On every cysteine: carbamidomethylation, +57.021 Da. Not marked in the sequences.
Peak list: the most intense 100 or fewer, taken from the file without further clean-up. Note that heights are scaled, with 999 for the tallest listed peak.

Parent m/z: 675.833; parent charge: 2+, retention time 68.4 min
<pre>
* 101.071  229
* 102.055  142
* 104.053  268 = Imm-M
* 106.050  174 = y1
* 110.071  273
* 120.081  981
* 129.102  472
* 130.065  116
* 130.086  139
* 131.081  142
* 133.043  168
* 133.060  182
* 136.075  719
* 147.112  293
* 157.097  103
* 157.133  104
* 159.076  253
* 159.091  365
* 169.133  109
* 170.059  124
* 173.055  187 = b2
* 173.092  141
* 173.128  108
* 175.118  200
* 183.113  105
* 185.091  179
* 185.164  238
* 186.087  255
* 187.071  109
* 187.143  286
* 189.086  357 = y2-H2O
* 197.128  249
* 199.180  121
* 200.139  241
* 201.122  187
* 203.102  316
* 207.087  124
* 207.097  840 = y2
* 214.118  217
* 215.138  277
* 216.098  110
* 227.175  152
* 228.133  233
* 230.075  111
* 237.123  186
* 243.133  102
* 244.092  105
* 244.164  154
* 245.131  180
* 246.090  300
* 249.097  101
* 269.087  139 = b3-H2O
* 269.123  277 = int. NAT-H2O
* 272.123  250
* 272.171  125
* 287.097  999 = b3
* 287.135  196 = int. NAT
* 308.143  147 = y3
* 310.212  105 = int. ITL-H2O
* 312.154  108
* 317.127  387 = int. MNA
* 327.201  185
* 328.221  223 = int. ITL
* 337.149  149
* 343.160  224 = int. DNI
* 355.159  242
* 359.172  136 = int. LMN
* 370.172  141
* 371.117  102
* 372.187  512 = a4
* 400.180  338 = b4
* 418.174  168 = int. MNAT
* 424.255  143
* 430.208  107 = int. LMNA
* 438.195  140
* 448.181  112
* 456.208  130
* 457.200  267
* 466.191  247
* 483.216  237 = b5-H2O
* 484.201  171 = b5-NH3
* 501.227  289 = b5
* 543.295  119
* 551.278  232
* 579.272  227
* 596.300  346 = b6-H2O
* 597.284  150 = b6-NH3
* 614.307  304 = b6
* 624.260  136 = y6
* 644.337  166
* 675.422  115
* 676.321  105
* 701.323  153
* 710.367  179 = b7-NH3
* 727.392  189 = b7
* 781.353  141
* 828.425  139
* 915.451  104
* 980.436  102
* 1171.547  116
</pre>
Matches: {"GDNITLLMNATTS": "confident, 99%"}
Modifications: none | Theoretical neutral mass: 1349.6497 Da | Bond coverage: 9 of 12 | Order not fixed by the main ion series: G1-D2, M8-A10

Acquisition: Derived from Actinia fragacea. Sample conditions: material: nematocysts; extract: SDT buffer protein extract, trypsin digest. Enzymatic digestion was performed using trypsin. The instrument in this experiment was Q Exactive HF.